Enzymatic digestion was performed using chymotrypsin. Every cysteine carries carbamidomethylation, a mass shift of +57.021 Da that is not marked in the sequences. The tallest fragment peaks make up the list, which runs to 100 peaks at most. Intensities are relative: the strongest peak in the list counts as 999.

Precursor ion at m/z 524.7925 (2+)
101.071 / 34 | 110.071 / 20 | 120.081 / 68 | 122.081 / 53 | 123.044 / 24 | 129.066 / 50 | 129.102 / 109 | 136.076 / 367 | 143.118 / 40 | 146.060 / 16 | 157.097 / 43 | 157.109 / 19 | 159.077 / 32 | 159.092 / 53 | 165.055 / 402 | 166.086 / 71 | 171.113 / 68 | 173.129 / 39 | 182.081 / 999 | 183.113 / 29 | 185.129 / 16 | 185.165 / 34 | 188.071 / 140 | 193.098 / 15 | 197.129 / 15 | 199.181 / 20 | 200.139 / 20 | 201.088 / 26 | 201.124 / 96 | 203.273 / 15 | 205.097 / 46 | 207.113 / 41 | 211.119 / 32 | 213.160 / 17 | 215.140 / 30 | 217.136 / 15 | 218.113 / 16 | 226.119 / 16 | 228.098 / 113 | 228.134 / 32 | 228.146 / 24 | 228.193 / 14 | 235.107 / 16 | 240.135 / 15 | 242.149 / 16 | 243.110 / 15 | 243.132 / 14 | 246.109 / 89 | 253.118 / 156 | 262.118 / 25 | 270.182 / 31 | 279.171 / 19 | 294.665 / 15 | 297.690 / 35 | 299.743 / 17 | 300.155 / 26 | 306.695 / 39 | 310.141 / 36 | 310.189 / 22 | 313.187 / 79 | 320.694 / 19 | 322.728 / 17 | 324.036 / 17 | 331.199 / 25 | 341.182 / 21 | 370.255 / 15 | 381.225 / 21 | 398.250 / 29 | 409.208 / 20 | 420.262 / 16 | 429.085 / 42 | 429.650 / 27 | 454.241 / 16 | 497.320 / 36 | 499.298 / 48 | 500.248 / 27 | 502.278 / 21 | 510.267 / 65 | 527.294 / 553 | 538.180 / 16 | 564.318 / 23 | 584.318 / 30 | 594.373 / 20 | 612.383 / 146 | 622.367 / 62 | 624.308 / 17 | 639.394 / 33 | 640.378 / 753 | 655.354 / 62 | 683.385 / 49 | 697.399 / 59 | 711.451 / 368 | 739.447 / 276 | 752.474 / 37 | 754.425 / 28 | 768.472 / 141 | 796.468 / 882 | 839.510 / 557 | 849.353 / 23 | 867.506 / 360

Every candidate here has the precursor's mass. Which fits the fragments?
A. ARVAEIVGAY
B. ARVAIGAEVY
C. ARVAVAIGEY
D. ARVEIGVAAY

A. The counts of b and y ions that match are 12 for A, 5 for B, 5 for C and 5 for D.

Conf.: 0.99
Ion assignments: 182.081 y1, 796.468 b8, 640.378 b6, 839.510 a9, 527.294 b5, 711.451 a7, 136.076 imm. Y, 867.506 b9, 739.447 b7, 253.118 y2, 612.383 a6, 768.472 a8, 129.102 VG-CO internal, 171.113 VA internal, 510.267 b5-NH3, 622.367 b6-H2O, 129.066 GA internal, 499.298 a5, 157.097 VG internal, 143.118 VA-CO internal, 310.141 y3, 101.071 GA-CO internal, 185.165 IV-CO internal, 211.119 b2-NH3, 228.134 VGA internal, 270.182 IVG internal, 215.140 EI-CO internal, 398.250 b4, 300.155 VAE internal, 201.088 AE internal, 228.146 b2, 310.189 b3-NH3, 381.225 b4-NH3, 409.208 y4, 320.694 b6^2, 213.160 IV internal, 235.107 y2-H2O, 370.255 a4, 243.132 EI internal